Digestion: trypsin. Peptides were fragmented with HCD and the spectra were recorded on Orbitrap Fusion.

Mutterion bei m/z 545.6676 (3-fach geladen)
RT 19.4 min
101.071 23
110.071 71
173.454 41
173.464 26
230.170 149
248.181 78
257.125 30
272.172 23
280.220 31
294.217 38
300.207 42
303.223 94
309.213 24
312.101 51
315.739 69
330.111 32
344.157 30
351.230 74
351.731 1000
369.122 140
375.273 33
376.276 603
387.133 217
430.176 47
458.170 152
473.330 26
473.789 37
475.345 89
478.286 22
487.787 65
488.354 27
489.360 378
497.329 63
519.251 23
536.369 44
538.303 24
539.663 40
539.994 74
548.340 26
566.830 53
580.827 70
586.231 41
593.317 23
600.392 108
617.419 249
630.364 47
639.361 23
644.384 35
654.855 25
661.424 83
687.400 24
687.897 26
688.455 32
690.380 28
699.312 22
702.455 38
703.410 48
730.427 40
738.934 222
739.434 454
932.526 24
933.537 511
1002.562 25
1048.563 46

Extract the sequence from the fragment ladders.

The precursor m/z of 545.6676 at charge 3+ translates to a neutral mass of 1633.981 Da.

For the y series, read from the C-terminus and start from water plus a proton (19.018):
y1 376.276: +357.258 = K(+229.16)
y2 475.345: +99.069 = V
y3 661.424: +186.079 = W
y ion 933.537: +272.113 = a gap of unknown composition
y ion 1048.563: +115.026 = possibly D
Difference between MH+ and the last y ion: 586.43 = K(+229.16) with the terminal +229.16

Reading, N- to C-terminus: (+229.16)-K(+229.16)<115.026><272.113>WVK(+229.16) (unresolved stretches are given as masses).

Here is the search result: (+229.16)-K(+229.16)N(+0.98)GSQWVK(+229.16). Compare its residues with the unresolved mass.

115.026 Da is N(+0.98), whose residues add up to 115.027.
272.113 Da is GSQ, whose residues add up to 272.112.
Whole peptide: calculated 1633.976 Da, measured 1633.981.

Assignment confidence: 95%
Peak assignments: Imm-Q (101.071), tag ion (230.170), b1 2+ (294.217), b2 2+ (351.731), y1 (376.276), y2 (475.345), b5 2+ (487.787), precursor-H2O 3+ (539.663), precursor-NH3 3+ (539.994), b6 2+ (580.827), b7 2+ (630.364), y3 (661.424), b2 (702.455), y6 (933.537), y7 (1048.563)